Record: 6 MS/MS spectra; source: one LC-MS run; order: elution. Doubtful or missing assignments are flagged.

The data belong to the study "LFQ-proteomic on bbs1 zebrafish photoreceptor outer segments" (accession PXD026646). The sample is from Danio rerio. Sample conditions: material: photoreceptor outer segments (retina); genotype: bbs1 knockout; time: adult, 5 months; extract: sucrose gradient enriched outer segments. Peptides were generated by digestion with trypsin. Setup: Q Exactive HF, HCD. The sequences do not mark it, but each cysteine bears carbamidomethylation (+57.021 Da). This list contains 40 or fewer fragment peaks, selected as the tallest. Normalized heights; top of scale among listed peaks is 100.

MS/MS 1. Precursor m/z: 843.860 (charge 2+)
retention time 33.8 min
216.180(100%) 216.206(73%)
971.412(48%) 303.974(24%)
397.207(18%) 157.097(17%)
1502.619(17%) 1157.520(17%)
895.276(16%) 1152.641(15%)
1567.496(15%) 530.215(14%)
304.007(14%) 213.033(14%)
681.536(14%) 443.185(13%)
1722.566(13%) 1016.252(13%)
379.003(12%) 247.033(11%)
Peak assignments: y3 +YSK 397.207, y8 971.412, y10 +SV 1157.520, y13 +TDE 1502.619, b5 530.215, a2 157.097
ID: SPTDESVGECEVYSK
Reliability: 90%
PTMs: only the fixed ones | Species: Danio rerio

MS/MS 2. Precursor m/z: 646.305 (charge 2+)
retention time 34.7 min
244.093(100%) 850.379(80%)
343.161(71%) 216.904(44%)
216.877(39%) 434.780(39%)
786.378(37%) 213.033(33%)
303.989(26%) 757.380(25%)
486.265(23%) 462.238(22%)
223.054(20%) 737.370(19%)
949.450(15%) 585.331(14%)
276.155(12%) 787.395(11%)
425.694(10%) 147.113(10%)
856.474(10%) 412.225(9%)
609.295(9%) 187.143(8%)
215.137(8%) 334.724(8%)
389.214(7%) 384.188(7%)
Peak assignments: y1 +K 147.113, y7 850.379, y7++ 425.694, y8 +V 949.450, b2 +DQ 244.093, b3 +V 343.161, y7-CH4SO 786.378
ID: DQVVPMEQAM(+15.99)K
Reliability: 40%
Also possible: DQVVPM(+15.99)EQAMK 30%; something unlisted 30%
The doubt is over which residue is modified.

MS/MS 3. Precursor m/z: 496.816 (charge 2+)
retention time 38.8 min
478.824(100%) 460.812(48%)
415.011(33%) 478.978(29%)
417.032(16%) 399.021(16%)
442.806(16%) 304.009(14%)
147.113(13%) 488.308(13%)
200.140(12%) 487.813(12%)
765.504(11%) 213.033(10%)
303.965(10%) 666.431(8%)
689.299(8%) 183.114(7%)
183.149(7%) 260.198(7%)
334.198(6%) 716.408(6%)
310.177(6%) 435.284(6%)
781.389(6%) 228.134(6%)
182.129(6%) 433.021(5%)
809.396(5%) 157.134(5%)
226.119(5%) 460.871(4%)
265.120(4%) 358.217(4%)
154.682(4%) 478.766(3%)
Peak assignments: y1 +K 147.113, y2 +L 260.198, y6 666.431, y7 +V 765.504, b2 +QV 228.134, b3-NH3 310.177, b7-NH3 716.408, b7-H2O++ 358.217, a2 200.140, precursor-H2O++ 487.813, precursor-NH3++ 488.308
ID: QVVGHLVLK
Reliability: 75%
Also possible: something unlisted 25%

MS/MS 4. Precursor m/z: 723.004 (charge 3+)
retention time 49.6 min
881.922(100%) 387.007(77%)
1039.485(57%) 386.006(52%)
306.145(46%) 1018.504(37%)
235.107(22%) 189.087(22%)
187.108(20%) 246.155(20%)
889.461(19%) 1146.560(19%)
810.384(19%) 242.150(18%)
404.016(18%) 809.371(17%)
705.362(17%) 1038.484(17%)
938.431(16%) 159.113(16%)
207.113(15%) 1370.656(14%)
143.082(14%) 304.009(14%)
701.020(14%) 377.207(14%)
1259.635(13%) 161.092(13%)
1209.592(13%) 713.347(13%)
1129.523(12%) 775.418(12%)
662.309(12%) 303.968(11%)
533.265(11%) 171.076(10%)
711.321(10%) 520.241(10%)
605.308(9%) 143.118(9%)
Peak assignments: y13 1370.656, y17++ 881.922, b2 +ST 189.087, b2-H2O 171.076, a2 161.092
ID: STTDPGTHPDTSGGFALQSYK
Reliability: 60%
Also possible: something unlisted 40%
Probable second peptide in the scan: YAAVTQFEATDAR (2+, m/z 721.85): b2 235.107, y2 246.155, b3 306.145, y5 533.265, y6 662.309, y9 1038.484

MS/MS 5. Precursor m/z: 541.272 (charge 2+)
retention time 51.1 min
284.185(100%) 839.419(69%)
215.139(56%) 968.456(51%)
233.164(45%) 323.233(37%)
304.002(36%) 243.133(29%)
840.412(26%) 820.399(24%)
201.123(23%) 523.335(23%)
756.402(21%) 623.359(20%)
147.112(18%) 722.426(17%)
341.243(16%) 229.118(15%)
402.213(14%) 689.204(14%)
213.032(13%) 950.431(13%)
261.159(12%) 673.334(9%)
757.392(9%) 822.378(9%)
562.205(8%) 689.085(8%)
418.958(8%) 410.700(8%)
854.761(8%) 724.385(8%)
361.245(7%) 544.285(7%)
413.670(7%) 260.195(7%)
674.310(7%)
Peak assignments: y1 +K 147.112, y2 +L 260.195, y3 +T 361.245, y6 +FES 724.385, y7 +D 839.419, y8 +E 968.456, b2 +IE 243.133, y7-NH3 822.378, y8-H2O 950.431, a2 215.139
ID: IEDFESTLK
Reliability: 85%
Also possible: something unlisted 15%
PTMs: none | Species: Danio rerio

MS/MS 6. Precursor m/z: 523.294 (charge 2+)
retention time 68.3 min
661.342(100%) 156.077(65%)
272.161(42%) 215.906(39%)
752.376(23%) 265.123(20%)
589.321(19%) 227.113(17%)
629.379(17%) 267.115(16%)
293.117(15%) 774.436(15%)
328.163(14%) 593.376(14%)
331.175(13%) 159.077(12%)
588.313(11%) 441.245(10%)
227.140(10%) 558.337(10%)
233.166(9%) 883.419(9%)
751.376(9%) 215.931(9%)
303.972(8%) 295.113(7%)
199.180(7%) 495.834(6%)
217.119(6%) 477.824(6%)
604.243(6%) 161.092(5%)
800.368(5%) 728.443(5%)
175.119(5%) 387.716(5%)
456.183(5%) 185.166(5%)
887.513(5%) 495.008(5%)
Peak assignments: y1 +R 175.119, y6 661.342, y6++ 331.175, y7++ +L 387.716, y8 +L 887.513, b2 +SA 159.077, b3 +L 272.161
ID: SALLPNFAGR
Reliability: 70%
Also possible: something unlisted 30%